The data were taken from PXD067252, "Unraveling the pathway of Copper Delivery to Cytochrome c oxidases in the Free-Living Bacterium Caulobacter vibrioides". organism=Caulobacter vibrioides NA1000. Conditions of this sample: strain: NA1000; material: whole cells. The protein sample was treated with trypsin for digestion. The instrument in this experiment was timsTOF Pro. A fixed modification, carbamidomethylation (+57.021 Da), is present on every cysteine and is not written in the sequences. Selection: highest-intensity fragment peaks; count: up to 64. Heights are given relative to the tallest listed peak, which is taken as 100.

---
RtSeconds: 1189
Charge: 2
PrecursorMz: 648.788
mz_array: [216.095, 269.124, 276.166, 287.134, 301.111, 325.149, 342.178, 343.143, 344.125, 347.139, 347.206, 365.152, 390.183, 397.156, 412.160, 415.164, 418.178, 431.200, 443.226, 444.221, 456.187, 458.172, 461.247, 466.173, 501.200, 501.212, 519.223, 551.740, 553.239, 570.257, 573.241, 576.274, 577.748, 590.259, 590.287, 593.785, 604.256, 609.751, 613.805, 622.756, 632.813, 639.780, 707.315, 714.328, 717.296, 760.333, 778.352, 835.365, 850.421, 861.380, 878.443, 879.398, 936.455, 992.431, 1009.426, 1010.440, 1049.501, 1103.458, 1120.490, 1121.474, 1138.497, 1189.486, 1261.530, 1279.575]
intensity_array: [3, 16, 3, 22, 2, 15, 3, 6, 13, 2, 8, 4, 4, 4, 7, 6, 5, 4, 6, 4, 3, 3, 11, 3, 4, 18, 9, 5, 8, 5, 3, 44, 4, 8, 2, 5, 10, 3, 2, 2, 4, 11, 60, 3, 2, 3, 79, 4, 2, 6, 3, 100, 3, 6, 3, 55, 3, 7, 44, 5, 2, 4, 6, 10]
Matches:
1) ASQMTAMDNATR - very strong, 99%
Chemical formula: C49H85N17O20S2
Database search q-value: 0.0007
From protein: ATP synthase gamma chain (atpG, B8H5I1)
Position in protein: 245-256
Protein's organism: Caulobacter vibrioides
Observed mass: 1295.561 Da
Residues the ladder does not order: A1-S2, T11-R12
Peak identities: 269.124 b3-18 | 276.166 y2 | 287.134 b3 | 347.139 internal-SQM | 347.206 y3 | 390.183 a4 | 418.178 b4 | 431.200 y8-18^2 | 444.221 y4-17 | 461.247 y4 | 501.212 b5-18 | 519.223 b5 | 573.241 b6-17 | 576.274 y5 | 590.259 b6 | 639.780 p-18^2 | 707.315 y6 | 760.333 y7-18 | 778.352 y7 | 861.380 y8-18 | 879.398 y8 | 992.431 y9-18 | 1010.440 y9 | 1120.490 y10-18 | 1121.474 y10-17 | 1138.497 y10